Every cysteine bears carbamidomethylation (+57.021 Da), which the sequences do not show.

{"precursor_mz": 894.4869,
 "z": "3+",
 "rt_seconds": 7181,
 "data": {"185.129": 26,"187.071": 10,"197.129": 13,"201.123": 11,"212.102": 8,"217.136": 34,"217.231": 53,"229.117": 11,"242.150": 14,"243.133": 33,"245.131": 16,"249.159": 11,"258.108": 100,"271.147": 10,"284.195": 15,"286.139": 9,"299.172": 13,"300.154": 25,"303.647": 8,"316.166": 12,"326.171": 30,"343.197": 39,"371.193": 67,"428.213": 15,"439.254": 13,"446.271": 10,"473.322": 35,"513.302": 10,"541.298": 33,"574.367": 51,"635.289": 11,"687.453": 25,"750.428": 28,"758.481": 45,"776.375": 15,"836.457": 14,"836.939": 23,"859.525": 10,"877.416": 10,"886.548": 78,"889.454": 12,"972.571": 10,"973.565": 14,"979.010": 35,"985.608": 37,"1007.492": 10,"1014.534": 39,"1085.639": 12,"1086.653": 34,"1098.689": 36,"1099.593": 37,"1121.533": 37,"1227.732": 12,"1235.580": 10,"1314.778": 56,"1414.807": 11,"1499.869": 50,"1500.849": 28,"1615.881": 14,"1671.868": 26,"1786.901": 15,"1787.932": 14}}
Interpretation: AGEIIGIAGIDGN[Deamidated]GQSELVQAITGLRK
Estimated confidence: 95%
Theoretical neutral mass: 2680.4396 Da
Precursor error: -0.3 ppm
Protein's organism: Streptococcus mutans
Peak identities: 185.129 (int(IA)) | 187.071 (int(GE)) | 201.123 (int(ID-CO)) | 229.117 (int(ID)) | 242.150 (int(GIA)) | 243.133 (int(EI)) | 258.108 (b3) | 284.195 (int(IIG)) | 286.139 (int(GID)) | 299.172 (int(VQA)) | 300.154 (int(GEI)) | 343.197 (a4) | 371.193 (b4) | 473.322 (y4) | 513.302 (a6) | 541.298 (b6) | 574.367 (y5) | 687.453 (y6) | 750.428 (y14++) | 758.481 (y7) | 836.457 (y16++) | 886.548 (y8) | 979.010 (y19++) | 985.608 (y9) | 1014.534 (y20++) | 1098.689 (y10) | 1099.593 (y22++) | 1227.732 (y11) | 1314.778 (y12) | 1499.869 (y14) | 1786.901 (y17)

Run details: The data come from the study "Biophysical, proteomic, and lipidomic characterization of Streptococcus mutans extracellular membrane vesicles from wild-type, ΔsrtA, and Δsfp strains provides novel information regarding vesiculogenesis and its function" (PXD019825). The sample material stems from Streptococcus mutans serotype C. The sample: material: cytoplasmic membrane; medium: Terleckyj defined medium; genotype: sfp deletion. Peptides were generated by digestion with trypsin. Note that the instrument was Q Exactive HF.